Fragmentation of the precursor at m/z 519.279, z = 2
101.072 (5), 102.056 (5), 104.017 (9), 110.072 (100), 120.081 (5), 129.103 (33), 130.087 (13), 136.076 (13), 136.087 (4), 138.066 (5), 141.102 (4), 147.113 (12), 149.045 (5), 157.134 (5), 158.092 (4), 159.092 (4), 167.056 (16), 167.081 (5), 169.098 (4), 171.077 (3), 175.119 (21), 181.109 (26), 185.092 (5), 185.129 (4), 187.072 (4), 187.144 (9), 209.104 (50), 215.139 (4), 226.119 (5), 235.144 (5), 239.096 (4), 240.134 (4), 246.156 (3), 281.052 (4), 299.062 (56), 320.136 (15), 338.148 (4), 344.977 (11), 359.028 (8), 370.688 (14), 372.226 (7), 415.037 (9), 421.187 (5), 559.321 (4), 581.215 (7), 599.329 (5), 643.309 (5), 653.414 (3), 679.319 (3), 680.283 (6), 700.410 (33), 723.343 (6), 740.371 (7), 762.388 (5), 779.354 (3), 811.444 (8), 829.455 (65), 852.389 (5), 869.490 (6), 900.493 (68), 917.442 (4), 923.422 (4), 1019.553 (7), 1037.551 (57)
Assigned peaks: 110.072 Imm-H, 900.493 y9, 829.455 y8, 1037.551 prec, 209.104 b2, 700.410 y7, 181.109 a2, 175.119 y1, 320.136 b3-18, 811.444 y8-18, 157.134 LA-28 internal, 102.056 Imm-E, 185.129 LA internal, 158.092 y1-17, 338.148 b3, 187.072 EG internal, 679.319 b7, 246.156 y2
What it could be:
1) HAEGGNLLAR (high, 99%)
Modifications: none | Elemental formula: C43H72N16O14 | Intensity explained: 57% | Backbone bonds with an ion: 6 of 9 | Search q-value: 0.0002 | Organism: Trypanosoma brucei | Measured neutral mass: 1036.543 Da | Stretches of unproven order: G4-L7

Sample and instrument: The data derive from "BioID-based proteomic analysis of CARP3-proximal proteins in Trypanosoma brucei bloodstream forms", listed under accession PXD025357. Sample origin: Trypanosoma brucei. Sample conditions: material: cells; time: bloodstream form. Digestion: trypsin. The experiment used Q Exactive as its mass spectrometer. Where isotope peaks gave a fragment's charge, it was converted to its singly charged m/z.